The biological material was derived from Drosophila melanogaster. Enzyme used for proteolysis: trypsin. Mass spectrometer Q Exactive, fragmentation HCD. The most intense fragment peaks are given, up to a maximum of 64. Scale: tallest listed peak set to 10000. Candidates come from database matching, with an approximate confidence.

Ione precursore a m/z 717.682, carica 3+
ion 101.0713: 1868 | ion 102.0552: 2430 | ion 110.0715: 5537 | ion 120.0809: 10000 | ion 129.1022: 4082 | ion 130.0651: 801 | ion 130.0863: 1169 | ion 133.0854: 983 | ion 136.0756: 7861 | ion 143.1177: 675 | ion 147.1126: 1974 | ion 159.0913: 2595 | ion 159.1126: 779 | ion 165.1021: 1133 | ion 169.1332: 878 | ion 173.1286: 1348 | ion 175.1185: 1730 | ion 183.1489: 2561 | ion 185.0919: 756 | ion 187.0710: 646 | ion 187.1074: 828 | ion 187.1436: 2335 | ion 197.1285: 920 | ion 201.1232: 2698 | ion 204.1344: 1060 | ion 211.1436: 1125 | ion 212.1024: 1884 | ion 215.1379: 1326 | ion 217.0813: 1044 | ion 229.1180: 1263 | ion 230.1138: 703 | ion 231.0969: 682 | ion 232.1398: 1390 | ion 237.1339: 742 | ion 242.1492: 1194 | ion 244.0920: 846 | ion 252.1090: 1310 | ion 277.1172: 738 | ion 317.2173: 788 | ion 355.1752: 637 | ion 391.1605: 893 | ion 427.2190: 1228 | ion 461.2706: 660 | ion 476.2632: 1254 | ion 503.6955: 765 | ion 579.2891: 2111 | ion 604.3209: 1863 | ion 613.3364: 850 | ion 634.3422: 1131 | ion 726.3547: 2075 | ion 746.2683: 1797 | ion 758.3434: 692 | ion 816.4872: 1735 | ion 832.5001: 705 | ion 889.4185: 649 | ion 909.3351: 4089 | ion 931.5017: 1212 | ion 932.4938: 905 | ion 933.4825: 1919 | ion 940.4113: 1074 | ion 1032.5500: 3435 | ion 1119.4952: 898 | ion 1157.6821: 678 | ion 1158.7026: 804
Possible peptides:
#1 NHSYEDYPITDVLQMIGR [high, 90%]
PTMs: none
Monoisotopic mass: 2150.0103 Da
Explained intensity: 36%
Cleavages seen: 10 of 17
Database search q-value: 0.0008
From protein: U5 small nuclear ribonucleoprotein 200 kDa helicase (Brr2, Q9VUV9)
Ion assignments: {"101.0713": "immonium Q", "102.0552": "immonium E", "110.0715": "immonium H", "136.0756": "immonium Y", "175.1185": "y1", "232.1398": "y2", "252.1090": "b2", "427.2190": "PITD internal", "476.2632": "y4", "503.6955": "b8^2", "604.3209": "y5", "613.3364": "y11-17^2", "746.2683": "b6", "909.3351": "b7", "931.5017": "y8", "1032.5500": "y9"}